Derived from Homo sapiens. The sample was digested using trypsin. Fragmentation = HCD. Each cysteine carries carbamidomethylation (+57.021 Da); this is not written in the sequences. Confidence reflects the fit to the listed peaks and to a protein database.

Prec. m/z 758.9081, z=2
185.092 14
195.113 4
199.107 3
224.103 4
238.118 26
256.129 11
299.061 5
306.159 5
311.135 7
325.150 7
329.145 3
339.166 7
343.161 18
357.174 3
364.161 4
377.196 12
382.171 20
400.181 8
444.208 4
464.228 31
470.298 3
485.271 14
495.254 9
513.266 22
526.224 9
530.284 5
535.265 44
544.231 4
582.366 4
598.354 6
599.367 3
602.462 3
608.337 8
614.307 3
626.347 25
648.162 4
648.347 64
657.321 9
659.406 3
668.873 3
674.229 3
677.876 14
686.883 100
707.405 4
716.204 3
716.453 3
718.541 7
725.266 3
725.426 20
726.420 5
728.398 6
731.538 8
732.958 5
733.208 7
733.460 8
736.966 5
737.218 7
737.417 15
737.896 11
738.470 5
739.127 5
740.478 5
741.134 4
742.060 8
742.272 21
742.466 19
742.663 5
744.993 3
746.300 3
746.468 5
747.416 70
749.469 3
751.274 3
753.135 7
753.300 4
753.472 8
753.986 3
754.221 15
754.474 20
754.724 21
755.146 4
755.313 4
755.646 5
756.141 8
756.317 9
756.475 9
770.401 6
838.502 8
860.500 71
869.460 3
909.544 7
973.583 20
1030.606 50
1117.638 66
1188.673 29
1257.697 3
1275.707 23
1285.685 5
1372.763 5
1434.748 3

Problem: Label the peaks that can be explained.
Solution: 306.159 = y2+ +MR, 377.196 = y3+ +A, 464.228 = y4+ +S, 535.265 = y5+ +A, 648.347 = y6+ +L, 747.416 = y7+ +V, 860.500 = y8+ +L, 973.583 = y9+ +L, 1030.606 = y10+ +G, 1117.638 = y11+ +S, 1188.673 = y12+ +A, 1275.707 = y13+ +S, 1372.763 = y14+ +P, 686.883 = y14++, 329.145 = b3+ +(carb)-TPS, 400.181 = b4+ +A, 544.231 = b6+ +SG, 657.321 = b7+ +L, 770.401 = b8+ +L, 1257.697 = y13-H2O+, 677.876 = y14-H2O++, 224.103 = b2-H2O+, 311.135 = b3-H2O+, 382.171 = b4-H2O+, 526.224 = b6-H2O+, 185.092 = int. PS, 238.118 = int. PSA-H2O, 256.129 = int. PSA, 343.161 = int. PSAS, 513.266 = int. PSASGL

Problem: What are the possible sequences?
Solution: (carb)-TPSASGLLVLASAMR (prob. 0.99)

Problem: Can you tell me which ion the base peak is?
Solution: m/z 686.883 corresponds to y14++, i.e. the last 14 residues (PSASGLLVLASAMR), charge 2+.